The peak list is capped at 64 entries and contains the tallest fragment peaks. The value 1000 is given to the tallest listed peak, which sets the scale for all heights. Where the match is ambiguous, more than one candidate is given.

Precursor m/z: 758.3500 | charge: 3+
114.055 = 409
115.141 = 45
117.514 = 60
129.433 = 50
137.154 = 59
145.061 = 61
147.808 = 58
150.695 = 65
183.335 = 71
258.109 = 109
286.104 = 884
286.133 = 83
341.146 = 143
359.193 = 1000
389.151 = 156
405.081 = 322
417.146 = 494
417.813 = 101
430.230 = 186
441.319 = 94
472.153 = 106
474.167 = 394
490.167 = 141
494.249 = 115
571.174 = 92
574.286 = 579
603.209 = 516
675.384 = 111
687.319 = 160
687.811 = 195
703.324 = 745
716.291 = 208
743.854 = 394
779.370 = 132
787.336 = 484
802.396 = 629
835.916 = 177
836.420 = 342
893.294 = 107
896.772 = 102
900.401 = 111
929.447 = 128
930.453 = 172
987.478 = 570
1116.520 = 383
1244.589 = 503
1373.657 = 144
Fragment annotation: 359.19 = y3, 430.23 = y4, 574.29 = y6, 703.32 = y7, 802.40 = y8, 930.45 = y9, 987.48 = y10, 494.25 = y10++, 1116.52 = y11, 1244.59 = y13, 687.32 = y14++, 743.85 = y15++, 779.37 = y16++, 835.92 = y17++, 114.06 = b1, 286.10 = b3, 417.15 = b4, 474.17 = b5, 603.21 = b6, 716.29 = b7, 787.34 = b8, 900.40 = b9, 258.11 = a3, 389.15 = a4, 145.06 = internal GS, 836.42 = y17++ isotope
Peptide: [Acetyl]-AGDMGELALEGAEGQVEGSAPDK
Posterior probability: 0.99
Molecular formula: C93H149N25O39S | Monoisotopic mass: 2272.0165 Da | Precursor error: +5.1 ppm | Explained intensity: 81% | Bond coverage: 17 of 22 | Observed mass: 2272.028 Da | Residues whose order the peaks leave open: G2-D3, G11-A12, G18-S19, P21-K23

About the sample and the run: Taxon: Homo sapiens. Frag. method: HCD.